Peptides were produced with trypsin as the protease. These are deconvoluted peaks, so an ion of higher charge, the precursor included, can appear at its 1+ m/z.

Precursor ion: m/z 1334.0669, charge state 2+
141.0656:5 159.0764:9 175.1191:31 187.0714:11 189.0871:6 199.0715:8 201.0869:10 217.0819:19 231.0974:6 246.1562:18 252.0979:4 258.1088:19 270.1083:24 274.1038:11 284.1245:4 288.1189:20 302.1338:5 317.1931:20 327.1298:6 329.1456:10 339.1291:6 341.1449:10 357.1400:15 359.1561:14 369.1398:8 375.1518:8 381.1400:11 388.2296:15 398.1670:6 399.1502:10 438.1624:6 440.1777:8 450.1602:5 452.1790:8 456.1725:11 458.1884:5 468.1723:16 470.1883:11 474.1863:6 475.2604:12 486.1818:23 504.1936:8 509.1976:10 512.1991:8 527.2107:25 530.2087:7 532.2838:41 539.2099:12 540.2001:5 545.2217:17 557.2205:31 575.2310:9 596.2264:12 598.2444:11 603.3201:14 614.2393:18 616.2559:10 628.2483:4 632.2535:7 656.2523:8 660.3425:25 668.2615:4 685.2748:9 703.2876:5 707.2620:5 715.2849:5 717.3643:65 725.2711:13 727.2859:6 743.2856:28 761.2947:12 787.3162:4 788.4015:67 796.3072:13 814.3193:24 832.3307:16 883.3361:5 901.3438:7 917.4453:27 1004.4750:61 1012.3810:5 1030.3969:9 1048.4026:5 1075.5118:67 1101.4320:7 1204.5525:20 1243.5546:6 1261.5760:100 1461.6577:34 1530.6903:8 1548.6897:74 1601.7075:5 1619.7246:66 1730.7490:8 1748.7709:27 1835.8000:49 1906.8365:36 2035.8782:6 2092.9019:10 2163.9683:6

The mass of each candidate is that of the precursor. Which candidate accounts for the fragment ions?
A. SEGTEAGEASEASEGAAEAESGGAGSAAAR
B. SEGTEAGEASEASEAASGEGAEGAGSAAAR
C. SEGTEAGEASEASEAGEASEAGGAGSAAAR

Best fit: C

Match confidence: 0.99
Ion assignments:
m/z 1261.5760: y15
m/z 1548.6897: y18
m/z 1075.5118: y13
m/z 788.4015: y10
m/z 1619.7246: y19
m/z 717.3643: y9
m/z 1004.4750: y12
m/z 1835.8000: y21
m/z 532.2838: y6
m/z 1906.8365: y22
m/z 1461.6577: y17
m/z 557.2205: b6-H2O
m/z 175.1191: y1
m/z 743.2856: b8-H2O
m/z 917.4453: y11
m/z 1748.7709: y20
m/z 660.3425: y8
m/z 270.1083: int EGT-H2O
m/z 814.3193: b9-H2O
m/z 486.1818: b5-H2O
m/z 317.1931: y3
m/z 288.1189: int EGT
m/z 1204.5525: y14
m/z 258.1088: int EAG
m/z 217.0819: b2
m/z 246.1562: y2
m/z 614.2393: b7-H2O
m/z 832.3307: b9
m/z 357.1400: b4-H2O
m/z 388.2296: y4
m/z 603.3201: y7
m/z 359.1561: int GTEA
m/z 475.2604: y5
m/z 761.2947: b8
m/z 187.0714: int EG
m/z 274.1038: b3
m/z 201.0869: int EA
m/z 2092.9019: y24
m/z 329.1456: int AGEA
m/z 1030.3969: b11-H2O
m/z 575.2310: b6
m/z 159.0764: int GT
m/z 375.1518: b4
m/z 1730.7490: y20-H2O
m/z 504.1936: b5
m/z 199.0715: b2-H2O
m/z 1530.6903: y18-H2O
m/z 632.2535: b7
m/z 1101.4320: b12-H2O
m/z 231.0974: int TE
m/z 2035.8782: y23
m/z 189.0871: a2
m/z 302.1338: int TEA
m/z 141.0656: int GT-H2O
m/z 1601.7075: y19-H2O
m/z 1048.4026: b11
m/z 284.1245: int TEA-H2O